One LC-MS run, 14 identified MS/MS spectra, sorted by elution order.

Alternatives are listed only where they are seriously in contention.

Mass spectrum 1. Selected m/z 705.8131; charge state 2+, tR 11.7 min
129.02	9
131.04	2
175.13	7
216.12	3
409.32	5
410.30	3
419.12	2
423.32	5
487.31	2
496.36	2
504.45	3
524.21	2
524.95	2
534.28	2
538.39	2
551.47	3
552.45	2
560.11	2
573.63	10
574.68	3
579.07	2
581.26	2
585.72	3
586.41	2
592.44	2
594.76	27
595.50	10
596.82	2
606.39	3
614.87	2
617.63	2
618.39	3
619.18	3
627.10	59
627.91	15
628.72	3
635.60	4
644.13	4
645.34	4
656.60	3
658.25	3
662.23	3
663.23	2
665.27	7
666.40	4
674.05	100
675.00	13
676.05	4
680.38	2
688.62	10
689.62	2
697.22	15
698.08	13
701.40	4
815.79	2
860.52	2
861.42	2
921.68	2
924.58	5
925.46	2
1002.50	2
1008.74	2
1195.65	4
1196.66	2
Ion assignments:
y1 +R	175.13
y4 +DM[Oxidation]P	534.28
y8	924.58
y11 +GDV	1195.65
b2 +SK	216.12
b5 +GDV	487.31
b9-NH3	860.52
precursor-H2O 2+	697.22
y8 isotope	925.46
y11 isotope	1196.66
What it could be:
#1 SKGDVSTSDDM[Oxidation]PR	0.90
Molecular formula: C54H91N17O25S
Calculated monoisotopic mass: 1409.6093 Da
Protein match: Dense granule protein GRA14 (GRA14, A0A125YK96)

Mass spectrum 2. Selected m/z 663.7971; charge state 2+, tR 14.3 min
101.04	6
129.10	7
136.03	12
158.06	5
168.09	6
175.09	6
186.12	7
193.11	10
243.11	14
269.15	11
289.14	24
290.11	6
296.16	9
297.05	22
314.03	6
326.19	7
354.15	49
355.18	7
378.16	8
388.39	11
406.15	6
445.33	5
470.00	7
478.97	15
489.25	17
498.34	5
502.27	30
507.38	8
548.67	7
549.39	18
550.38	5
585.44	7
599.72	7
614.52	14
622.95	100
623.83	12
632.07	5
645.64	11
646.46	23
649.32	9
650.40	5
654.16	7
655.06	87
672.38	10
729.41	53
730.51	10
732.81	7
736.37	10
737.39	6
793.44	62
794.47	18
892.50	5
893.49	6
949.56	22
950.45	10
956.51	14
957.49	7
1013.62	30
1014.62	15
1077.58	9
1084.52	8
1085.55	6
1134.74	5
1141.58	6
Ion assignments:
y1 +R	175.09
y3 +GG	289.14
y4 +V	388.39
y5 +G	445.33
y6 +G	502.27
y7 +M[Oxidation]	649.32
y8 +S	736.37
y9 +G	793.44
y10 +Y	956.51
y10 2+	478.97
y11 +G	1013.62
y11 2+	507.38
y12 +A	1084.52
y13 +G	1141.58
b2 +QG	186.12
b3 +G	243.11
b4 +A	314.03
b2-H2O	168.09
b4-H2O	296.16
b4-NH3	297.05
b5-NH3	354.15
b13-H2O	1077.58
a1	101.04
precursor-H2O 2+	655.06
immonium Y	136.03
b5-NH3 isotope	355.18
y8 isotope	737.39
y9 isotope	794.47
y10 isotope	957.49
y11 isotope	1014.62
y12 isotope	1085.55
What it could be:
#1 QGGAGYGSM[Oxidation]GGVGGR	0.99
Molecular formula: C52H83N19O20S
Calculated monoisotopic mass: 1325.5782 Da
Protein match: RNA helicase (DDX3X, A0A125YSI7)

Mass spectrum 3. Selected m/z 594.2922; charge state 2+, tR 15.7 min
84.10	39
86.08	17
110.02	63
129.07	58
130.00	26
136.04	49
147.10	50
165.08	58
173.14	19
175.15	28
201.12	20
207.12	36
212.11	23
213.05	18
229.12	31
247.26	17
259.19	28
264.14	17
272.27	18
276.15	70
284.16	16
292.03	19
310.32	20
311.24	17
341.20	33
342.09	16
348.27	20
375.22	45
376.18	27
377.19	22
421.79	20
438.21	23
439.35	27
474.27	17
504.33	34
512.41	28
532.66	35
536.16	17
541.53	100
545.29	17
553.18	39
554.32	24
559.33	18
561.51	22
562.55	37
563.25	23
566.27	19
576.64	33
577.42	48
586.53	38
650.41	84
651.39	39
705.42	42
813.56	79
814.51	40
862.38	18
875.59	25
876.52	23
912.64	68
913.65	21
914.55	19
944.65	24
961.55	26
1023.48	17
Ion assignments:
y1 +K	147.10
y2 +Y	310.32
y3 +K	438.21
y4 +D	553.18
y5 +P	650.41
y6 +Y	813.56
y7 +V	912.64
b2 +M[Oxidation]Q	276.15
b3 +V	375.22
y1-H2O	129.07
b2-NH3	259.19
b8-H2O or y8-NH3	1023.48
immonium Y	136.04
y5 isotope	651.39
y6 isotope	814.51
y7 isotope	913.65
What it could be:
#1 M[Oxidation]QVYPDKYK	0.99
Molecular formula: C54H82N12O16S
Calculated monoisotopic mass: 1186.5692 Da
Protein match: Phosphate carrier, putative (TGME49_278990, A0A125YTR3)

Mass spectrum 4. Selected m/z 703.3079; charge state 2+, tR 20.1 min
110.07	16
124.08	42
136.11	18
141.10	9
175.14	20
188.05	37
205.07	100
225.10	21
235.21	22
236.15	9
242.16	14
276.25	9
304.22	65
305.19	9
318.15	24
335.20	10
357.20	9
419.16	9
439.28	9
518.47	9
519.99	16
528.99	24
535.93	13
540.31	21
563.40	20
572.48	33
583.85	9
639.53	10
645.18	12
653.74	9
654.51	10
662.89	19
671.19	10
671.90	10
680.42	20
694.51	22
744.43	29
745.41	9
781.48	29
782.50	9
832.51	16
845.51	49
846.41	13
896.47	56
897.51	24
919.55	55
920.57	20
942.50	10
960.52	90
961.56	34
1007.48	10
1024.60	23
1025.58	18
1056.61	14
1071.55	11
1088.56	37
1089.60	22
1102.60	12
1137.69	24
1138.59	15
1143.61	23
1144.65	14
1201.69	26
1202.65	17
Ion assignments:
y1 +R	175.14
y2 +T	276.25
y3 +Y	439.28
y4 +T	540.31
y6 +GM[Oxidation]	744.43
y7 +T	845.51
y8 +D	960.52
y9 +Q	1088.56
y10 +L	1201.69
b2 +GM[Oxidation]	205.07
b3 +L	318.15
y8-H2O	942.50
y9-NH3	1071.55
precursor-H2O 2+	694.51
immonium Y	136.11
y6 isotope	745.41
y7 isotope	846.41
y8 isotope	961.56
y9 isotope	1089.60
y10 isotope	1202.65
What it could be:
#1 GM[Oxidation]LQDTGM[Oxidation]TYTR	0.99
Molecular formula: C56H92N16O22S2
Calculated monoisotopic mass: 1404.6014 Da
Protein match: Uncharacterized protein (TGME49_320030, A0A125YRH1)

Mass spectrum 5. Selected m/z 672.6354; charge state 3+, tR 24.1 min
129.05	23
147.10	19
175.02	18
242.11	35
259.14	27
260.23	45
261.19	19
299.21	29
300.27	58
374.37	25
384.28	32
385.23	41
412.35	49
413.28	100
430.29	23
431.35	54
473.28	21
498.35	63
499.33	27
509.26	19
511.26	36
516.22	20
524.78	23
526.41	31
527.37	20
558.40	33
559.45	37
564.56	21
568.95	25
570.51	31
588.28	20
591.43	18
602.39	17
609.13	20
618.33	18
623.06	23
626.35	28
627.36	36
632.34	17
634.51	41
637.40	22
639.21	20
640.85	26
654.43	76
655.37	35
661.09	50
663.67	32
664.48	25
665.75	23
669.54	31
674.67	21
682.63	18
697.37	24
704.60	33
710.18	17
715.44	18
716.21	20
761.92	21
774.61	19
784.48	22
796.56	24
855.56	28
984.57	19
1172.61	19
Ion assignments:
y1 +R	175.02
y5	511.26
y6 +D	626.35
y7 +A	697.37
y8 +S	784.48
y9 +A	855.56
y10 +E	984.57
y12 +TS	1172.61
b2 +EE	259.14
b4 +LT	473.28
b5 +D	588.28
b6-H2O	627.36
What it could be:
#1 EELTDGQATSEASADAGHAR	0.99
Molecular formula: C79H126N26O36
Calculated monoisotopic mass: 2014.8828 Da
Protein match: DnaJ domain-containing protein (TGME49_203380, S8GNH8)

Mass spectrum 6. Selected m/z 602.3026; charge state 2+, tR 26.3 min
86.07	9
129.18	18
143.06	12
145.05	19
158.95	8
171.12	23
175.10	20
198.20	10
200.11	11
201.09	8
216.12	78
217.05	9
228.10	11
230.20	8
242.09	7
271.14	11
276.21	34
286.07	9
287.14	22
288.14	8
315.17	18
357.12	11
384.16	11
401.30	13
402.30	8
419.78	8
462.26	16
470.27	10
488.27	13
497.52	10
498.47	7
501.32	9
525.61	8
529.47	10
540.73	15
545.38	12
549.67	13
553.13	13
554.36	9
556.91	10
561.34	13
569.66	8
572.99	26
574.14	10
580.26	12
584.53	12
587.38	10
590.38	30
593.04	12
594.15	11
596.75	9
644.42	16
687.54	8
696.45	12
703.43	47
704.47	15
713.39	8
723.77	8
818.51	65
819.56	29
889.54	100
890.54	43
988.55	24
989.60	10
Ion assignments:
y1 +R	175.10
y2 +T	276.21
y4 +AD	462.26
y5 +Q	590.38
y6 +L	703.43
y7 +D	818.51
y8 +A	889.54
y9 +V	988.55
b2 +SG	145.05
b3 +A	216.12
b4 +V	315.17
b6 +AD	501.32
b3-H2O	198.20
a4	287.14
immonium L/I	86.07
y6 isotope	704.47
y7 isotope	819.56
y8 isotope	890.54
y9 isotope	989.60
What it could be:
#1 SGAVADLQADTR	0.99
Molecular formula: C48H82N16O20
Calculated monoisotopic mass: 1202.5891 Da
Protein match: Phospholipase D active site domain-containing protein (TGME49_309940, S8GCW7)

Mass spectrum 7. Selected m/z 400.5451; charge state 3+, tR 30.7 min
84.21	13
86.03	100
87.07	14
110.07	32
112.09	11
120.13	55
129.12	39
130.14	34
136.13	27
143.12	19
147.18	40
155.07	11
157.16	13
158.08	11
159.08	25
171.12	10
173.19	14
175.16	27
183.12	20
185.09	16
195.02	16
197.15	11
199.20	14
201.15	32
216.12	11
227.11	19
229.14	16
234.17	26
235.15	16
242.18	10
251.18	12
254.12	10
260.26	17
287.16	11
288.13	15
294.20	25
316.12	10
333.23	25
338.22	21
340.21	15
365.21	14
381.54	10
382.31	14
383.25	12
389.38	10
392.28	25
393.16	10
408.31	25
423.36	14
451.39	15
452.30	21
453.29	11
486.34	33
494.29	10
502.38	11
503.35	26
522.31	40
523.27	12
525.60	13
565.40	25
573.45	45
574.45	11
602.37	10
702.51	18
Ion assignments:
y1 +K	147.18
y2 +S	234.17
y3 +M	365.21
y4 +S	452.30
y5 +L	565.40
y9 2+	503.35
b3 +HGV	294.20
b4 +N	408.31
b5 +N	522.31
y1-H2O	129.12
immonium L/I	86.03
immonium H	110.07
b5 isotope	523.27
What it could be:
#1 HGVNNLLSMSK	0.99
Molecular formula: C50H86N16O16S
Calculated monoisotopic mass: 1198.6128 Da
Protein match: RRM domain-containing protein (TGME49_230160, S8GKG7)

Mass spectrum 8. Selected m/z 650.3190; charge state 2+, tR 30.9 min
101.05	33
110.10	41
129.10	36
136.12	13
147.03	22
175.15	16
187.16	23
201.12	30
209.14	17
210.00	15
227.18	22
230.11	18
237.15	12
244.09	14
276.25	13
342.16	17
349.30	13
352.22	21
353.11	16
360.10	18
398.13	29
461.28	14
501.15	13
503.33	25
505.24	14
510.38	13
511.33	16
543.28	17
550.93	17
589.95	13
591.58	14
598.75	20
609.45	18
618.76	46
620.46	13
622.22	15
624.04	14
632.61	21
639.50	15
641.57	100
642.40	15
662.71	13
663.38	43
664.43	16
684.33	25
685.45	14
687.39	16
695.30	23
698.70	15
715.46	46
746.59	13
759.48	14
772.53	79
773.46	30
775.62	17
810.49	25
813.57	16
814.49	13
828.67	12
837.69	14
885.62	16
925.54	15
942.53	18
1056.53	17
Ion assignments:
y1 +R	175.15
y2 +T	276.25
y4 +LN	503.33
y6 +PD	715.46
y7 +G	772.53
y8 +L	885.62
y10 +GN	1056.53
b2 +QD	244.09
b2-NH3	227.18
b4-NH3	398.13
b5-H2O	510.38
b5-NH3	511.33
a1	101.05
precursor-H2O 2+	641.57
y7 isotope	773.46
What it could be:
#1 QDGNLGPDLNTR	0.99
Molecular formula: C52H86N18O21
Calculated monoisotopic mass: 1298.6215 Da
Protein match: Serine/threonine-protein phosphatase (TGME49_251850, S8GAA8)

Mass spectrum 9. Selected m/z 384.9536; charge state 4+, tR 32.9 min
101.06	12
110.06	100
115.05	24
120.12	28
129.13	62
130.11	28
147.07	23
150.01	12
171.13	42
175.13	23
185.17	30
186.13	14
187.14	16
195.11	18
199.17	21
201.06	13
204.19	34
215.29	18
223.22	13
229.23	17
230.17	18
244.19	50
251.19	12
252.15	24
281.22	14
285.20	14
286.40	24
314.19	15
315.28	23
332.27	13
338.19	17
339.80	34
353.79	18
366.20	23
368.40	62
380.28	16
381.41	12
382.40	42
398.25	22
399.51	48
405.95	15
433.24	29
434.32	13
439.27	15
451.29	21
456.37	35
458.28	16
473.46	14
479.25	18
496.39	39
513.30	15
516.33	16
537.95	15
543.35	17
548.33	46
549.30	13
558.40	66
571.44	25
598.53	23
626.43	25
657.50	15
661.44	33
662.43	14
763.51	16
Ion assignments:
y1 +K	147.07
y2 +G	204.19
y3 +Q	332.27
y4 +T	433.24
y5 +D	548.33
y6 +L	661.44
y8 2+ +FH	473.46
y10 2+ +HL	598.53
y13 3+ +GGG	456.37
b2 +IG	171.13
b4 +GG	285.20
b6 +GH	479.25
y1-H2O	129.13
y2-NH3	187.14
a6	451.29
y3-H2O or a5	314.19
y10 3+ or y7 2+	399.51
immonium H	110.06
immonium F	120.12
y5 isotope	549.30
y6 isotope	662.43
What it could be:
#1 IGGGGHLFHLDTQGK	0.99
Molecular formula: C68H105N21O20
Calculated monoisotopic mass: 1535.7845 Da
Protein match: Strictosidine synthase subfamily protein (TGME49_289580, S8F003)

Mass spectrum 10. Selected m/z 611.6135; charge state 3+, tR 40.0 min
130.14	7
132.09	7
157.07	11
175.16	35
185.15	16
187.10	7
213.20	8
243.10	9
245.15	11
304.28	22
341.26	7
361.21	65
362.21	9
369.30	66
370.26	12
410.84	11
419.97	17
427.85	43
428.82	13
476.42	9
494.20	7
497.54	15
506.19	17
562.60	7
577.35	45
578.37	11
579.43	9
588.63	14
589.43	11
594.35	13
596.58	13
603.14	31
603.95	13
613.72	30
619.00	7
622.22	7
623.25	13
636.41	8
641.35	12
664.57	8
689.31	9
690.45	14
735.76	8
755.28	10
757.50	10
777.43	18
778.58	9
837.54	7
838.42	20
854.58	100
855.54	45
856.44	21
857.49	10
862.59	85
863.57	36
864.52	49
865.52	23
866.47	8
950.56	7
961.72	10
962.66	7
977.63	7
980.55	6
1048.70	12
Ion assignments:
y1 +R	175.16
y2 +E	304.28
y4 +SD	506.19
y5 +A	577.35
y6 +L	690.45
y7 +S	777.43
y8 +S	864.52
y9 +L	977.63
b6	641.35
b7 +N	755.28
b13 2+	664.57
b5-H2O	494.20
b6-H2O	623.25
b8-H2O	838.42
b8-H2O 2+	419.97
b9-H2O 2+	476.42
y5 isotope	578.37
y7 isotope	778.58
y8 isotope	865.52
What it could be:
#1 EHSSAENTLSSLASDER	0.99
Molecular formula: C72H117N23O33
Calculated monoisotopic mass: 1831.8184 Da
Protein match: Uncharacterized protein (TGME49_256840, S8F3I2)

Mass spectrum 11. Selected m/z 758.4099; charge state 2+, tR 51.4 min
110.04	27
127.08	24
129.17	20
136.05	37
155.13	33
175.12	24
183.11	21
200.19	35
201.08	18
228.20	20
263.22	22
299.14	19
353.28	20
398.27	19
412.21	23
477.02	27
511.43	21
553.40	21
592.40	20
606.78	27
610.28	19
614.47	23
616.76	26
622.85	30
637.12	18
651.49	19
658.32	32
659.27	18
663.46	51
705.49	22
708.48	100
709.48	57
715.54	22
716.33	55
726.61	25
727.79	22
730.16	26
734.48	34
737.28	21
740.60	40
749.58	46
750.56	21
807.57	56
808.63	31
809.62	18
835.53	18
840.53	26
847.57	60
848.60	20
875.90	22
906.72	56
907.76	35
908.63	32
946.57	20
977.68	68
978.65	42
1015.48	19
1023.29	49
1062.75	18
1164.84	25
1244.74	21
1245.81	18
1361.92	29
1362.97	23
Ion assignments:
y1 +R	175.12
y6	708.48
y7 +V	807.57
y8 +V	906.72
y9 +A	977.68
y12 +PTW	1361.92
y13 2+ +P	730.16
b2 +GP	155.13
b4 +PT	353.28
b6 +WA	610.28
b6-H2O	592.40
a2	127.08
a5	511.43
precursor-H2O 2+	749.58
immonium H	110.04
y8 isotope	907.76
y9 isotope	978.65
y12 isotope	1362.97
What it could be:
#1 GPPTWAVVPTPTHR	0.95
Molecular formula: C70H106N20O18
Calculated monoisotopic mass: 1514.7994 Da
Protein match: Uncharacterized protein (TGME49_225690, S8G5U5)

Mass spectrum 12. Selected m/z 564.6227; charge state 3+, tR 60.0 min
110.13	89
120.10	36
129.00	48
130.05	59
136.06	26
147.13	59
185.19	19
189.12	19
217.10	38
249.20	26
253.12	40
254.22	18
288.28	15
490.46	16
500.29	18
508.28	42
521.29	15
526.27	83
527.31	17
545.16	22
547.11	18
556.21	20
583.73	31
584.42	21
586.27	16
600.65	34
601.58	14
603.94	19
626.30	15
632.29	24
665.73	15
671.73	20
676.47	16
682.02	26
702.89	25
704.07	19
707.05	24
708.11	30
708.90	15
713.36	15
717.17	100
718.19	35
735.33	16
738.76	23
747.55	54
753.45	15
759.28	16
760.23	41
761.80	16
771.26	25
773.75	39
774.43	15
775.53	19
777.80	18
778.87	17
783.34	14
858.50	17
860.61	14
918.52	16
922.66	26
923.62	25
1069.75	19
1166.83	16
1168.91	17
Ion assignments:
y1 +K	147.13
y5	676.47
y6 +V	775.53
y7 +F	922.66
y8 +F	1069.75
y9 +P	1166.83
y9 2+	583.73
y13 2+	777.80
b2 +HD	253.12
b5 +DGT	526.27
b12 2+	717.17
b13 2+ +I	773.75
y1-H2O	129.00
b12-H2O 2+	708.11
b5-H2O or b9 2+	508.28
immonium H	110.13
immonium F	120.10
immonium Y	136.06
b5 isotope	527.31
What it could be:
#1 HDDGTPFFVRPYIK	0.99
Molecular formula: C80H114N20O21
Calculated monoisotopic mass: 1690.8467 Da
Protein match: Doublecortin domain-containing protein (TGME49_256030, A0A125YHL5)

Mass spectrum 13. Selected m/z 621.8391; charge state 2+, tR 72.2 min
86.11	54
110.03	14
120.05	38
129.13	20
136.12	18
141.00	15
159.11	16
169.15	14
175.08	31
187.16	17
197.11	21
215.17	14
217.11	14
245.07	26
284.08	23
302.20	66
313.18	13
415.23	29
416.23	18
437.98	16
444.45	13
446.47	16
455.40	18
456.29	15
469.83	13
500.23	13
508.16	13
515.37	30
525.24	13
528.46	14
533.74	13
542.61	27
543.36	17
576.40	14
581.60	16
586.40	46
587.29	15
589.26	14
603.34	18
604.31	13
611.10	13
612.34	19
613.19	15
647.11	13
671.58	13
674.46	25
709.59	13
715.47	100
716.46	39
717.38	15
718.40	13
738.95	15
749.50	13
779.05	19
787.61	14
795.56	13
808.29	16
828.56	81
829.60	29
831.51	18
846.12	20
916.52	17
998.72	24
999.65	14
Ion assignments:
y1 +R	175.08
y4 +VQL	515.37
y5 +A	586.40
y6 +E	715.47
y7 +I	828.56
y9 +GL	998.72
b2 +DE	245.07
b3 +G	302.20
b4 +L	415.23
b5 +I	528.46
b3-H2O	284.08
a2	217.11
immonium L/I	86.11
y5 isotope	587.29
y6 isotope	716.46
y7 isotope	829.60
y9 isotope	999.65
What it could be:
#1 DEGLIEAVQLR	0.99
Molecular formula: C53H91N15O19
Calculated monoisotopic mass: 1241.6616 Da
Protein match: Rhoptry neck protein 2 (RON2, B6KV60)

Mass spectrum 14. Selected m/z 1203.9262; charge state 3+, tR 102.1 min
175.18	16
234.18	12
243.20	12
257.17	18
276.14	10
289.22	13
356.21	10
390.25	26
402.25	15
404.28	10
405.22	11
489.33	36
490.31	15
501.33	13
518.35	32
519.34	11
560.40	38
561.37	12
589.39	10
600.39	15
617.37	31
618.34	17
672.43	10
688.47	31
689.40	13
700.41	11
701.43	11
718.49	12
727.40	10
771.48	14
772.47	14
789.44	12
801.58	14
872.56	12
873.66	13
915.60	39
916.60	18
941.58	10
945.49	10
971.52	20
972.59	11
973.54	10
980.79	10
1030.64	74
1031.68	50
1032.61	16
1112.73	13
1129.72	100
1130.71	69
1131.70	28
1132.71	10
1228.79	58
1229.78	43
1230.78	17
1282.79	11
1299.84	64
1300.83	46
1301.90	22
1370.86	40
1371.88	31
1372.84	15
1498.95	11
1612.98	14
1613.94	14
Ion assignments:
y1 +R	175.18
y2 +N	289.22
y3 +L	402.25
y4 +S	489.33
y5 +A	560.40
y6 +Q	688.47
y7 +L	801.58
y8 +N	915.60
y9 +D	1030.64
y10 +V	1129.72
y11 +V	1228.79
y12 +A	1299.84
y13 +A	1370.86
y14 +Q	1498.95
y15 +N	1612.98
b3 +NFQ	390.25
b4 +Q	518.35
b5 +V	617.37
b6 +T	718.49
b7 +A	789.44
y12-NH3	1282.79
b4-NH3	501.33
b5-NH3	600.39
b6-H2O	700.41
b6-NH3	701.43
b7-H2O	771.48
b8-H2O	872.56
b9-H2O	971.52
a2	234.18
a5	589.39
y4 isotope	490.31
b4 isotope	519.34
y5 isotope	561.37
y6 isotope	689.40
y8 isotope	916.60
y9 isotope	1031.68
y10 isotope	1130.71
y11 isotope	1229.78
y12 isotope	1300.83
y13 isotope	1371.88
y15 isotope	1613.94
What it could be:
#1 NFQQVTATVM[Oxidation]EQSFQLENQAAVVDNLQASLNR	0.99
Molecular formula: C153H245N45O54S
Calculated monoisotopic mass: 3608.7529 Da
Protein match: Uncharacterized protein (TGME49_250820, A0A125YIE5)

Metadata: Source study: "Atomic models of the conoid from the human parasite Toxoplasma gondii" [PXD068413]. The material is from Toxoplasma gondii. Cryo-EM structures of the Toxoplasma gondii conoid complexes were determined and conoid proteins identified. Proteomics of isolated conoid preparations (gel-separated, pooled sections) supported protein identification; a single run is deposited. The proteins underwent trypsin digestion. Mass spectrometer used: Orbitrap Eclipse. Expect fragment mass errors of up to 0.5 m/z.